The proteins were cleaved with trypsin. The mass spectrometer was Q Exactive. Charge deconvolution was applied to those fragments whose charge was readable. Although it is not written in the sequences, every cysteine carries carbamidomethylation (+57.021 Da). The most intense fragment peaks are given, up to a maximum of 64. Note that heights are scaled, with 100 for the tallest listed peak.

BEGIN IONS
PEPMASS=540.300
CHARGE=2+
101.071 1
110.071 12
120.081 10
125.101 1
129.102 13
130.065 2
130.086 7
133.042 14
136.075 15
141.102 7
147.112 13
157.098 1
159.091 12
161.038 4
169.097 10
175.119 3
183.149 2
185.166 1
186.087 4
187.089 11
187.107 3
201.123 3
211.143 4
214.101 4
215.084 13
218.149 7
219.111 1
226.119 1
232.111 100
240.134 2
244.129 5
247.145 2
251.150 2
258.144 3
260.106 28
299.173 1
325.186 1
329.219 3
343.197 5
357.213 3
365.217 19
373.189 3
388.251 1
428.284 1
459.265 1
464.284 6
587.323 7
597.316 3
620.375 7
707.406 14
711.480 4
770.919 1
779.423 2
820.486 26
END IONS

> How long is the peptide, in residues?
10 residues in total.

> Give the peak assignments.
120.08 -> imm F, 129.10 -> y1-H2O, 130.09 -> y1-NH3, 133.04 -> a1, 147.11 -> y1, 157.10 -> int GV, 201.12 -> y2-NH3, 218.15 -> y2, 219.11 -> int FA, 226.12 -> int SGV-H2O, 232.11 -> a2, 240.13 -> int LSG-H2O, 244.13 -> int SGV, 247.15 -> int VF, 258.14 -> int LSG, 260.11 -> b2, 343.20 -> int SGVV, 357.21 -> int VLSG, 365.22 -> y3, 373.19 -> b3, 464.28 -> y4, 620.38 -> y6, 707.41 -> y7, 820.49 -> y8

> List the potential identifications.
CVLSGVVFAK
Conf.: 99%

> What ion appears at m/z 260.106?
The peak at m/z 260.106 belongs to b2, i.e. the first 2 residues (CV), charge 1+.

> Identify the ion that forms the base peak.
It is a2 at m/z 232.111: the first 2 residues (CV), charge 1+, minus CO.

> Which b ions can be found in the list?
b2 and b3.

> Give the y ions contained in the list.
y1, y2, y3, y4, y6, y7 and y8.